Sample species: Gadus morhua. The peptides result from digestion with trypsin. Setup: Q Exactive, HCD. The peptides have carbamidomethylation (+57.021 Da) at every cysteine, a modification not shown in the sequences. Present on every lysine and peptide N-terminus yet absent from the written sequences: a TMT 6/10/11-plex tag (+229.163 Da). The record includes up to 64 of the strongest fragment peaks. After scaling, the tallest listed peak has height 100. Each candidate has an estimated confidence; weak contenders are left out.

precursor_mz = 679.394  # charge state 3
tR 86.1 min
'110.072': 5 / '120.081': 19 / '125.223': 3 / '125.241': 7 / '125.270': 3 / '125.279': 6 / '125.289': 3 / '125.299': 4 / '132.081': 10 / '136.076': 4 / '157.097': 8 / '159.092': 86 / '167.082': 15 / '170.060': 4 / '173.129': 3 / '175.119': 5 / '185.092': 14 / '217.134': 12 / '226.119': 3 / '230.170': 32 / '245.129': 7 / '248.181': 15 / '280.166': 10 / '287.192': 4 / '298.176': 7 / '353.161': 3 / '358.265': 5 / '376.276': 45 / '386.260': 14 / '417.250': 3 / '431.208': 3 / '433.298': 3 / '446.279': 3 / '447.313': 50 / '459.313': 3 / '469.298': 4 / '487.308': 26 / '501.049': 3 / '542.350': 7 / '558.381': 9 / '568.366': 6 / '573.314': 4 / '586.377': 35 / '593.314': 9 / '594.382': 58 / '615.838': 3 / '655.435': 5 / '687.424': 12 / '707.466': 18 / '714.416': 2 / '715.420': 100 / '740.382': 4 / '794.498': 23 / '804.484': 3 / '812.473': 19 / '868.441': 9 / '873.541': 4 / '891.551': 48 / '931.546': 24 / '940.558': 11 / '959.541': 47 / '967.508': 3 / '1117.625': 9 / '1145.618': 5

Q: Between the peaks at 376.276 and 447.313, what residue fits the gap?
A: Gap: 71.037 | Match: alanine (A) | Residue mass: 71.037

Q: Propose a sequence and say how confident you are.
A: GVTVEPFWPSLFAK
Conf.: near certain

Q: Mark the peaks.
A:
ion	m/z
immonium F	120.08
internal-PS-CO	157.10
immonium W	159.09
internal-PS-H2O	167.08
internal-PS	185.09
internal-PF-CO	217.13
tag ion	230.17
internal-PF	245.13
internal-PSL-H2O	280.17
b1	287.19
internal-PSL	298.18
a2	358.27
y1	376.28
b2	386.26
internal-PFW	431.21
y6++	446.28
y2	447.31
a3	459.31
b3-H2O	469.30
b3	487.31
a4	558.38
b4-H2O	568.37
b4	586.38
y3	594.38
a5	687.42
y4	707.47
b5	715.42
y5	794.50
b6	812.47
y6-H2O	873.54
y6	891.55
a7	931.55
b7	959.54
a8	1117.63
b8	1145.62

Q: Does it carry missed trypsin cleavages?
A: No site was missed.

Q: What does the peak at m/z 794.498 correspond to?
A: The ion y5 accounts for m/z 794.498: the last 5 residues (SLFAK), charge 1+.

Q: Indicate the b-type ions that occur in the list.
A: b1, b2, b3, b4, b5, b6, b7 and b8.